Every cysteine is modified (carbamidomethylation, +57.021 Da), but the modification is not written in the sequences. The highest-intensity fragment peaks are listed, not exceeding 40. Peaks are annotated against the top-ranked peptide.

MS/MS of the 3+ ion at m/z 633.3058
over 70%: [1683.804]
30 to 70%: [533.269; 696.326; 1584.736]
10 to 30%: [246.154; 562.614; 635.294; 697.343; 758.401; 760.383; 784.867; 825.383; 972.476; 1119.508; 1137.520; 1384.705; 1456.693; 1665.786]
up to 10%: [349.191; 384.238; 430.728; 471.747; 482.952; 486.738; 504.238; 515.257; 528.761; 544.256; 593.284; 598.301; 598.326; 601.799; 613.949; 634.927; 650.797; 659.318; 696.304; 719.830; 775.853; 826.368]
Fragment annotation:
y2 246.154
internal-VQR 384.238
y5-H2O 515.257
b9-NH3²⁺ 528.761
y5 533.269
b10-NH3²⁺ 593.284
b5 598.326
b10²⁺ 601.799
y11²⁺ 650.797
y6 696.326
y12-H2O²⁺ 719.830
y7 825.383
b8 972.476
y10-H2O 1119.508
y10 1137.520
y12 1456.693
y13 1584.736
y14-H2O 1665.786
y14 1683.804
Top candidate: DVVQRYPNTEYATDAR - 0.99
Modified residues: none; Elemental formula: C81H124N24O29; Theoretical neutral mass: 1896.8966 Da; Precursor error: -0.5 ppm; Cleavages seen: 10 of 15; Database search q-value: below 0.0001; Protein match: Outer membrane protein assembly factor BamD (bamD, Q9A6U9); Protein positions: 148-163; Neutral mass: 1896.896 Da; Order not shown by the fragments: D1-V2, P7-N8, A12-D14, A15-R16

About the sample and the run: Taxonomy: Caulobacter vibrioides NA1000. Sample conditions: strain: NA1000; medium: PYE. Digest: trypsin. Acquisition instrument: timsTOF Pro.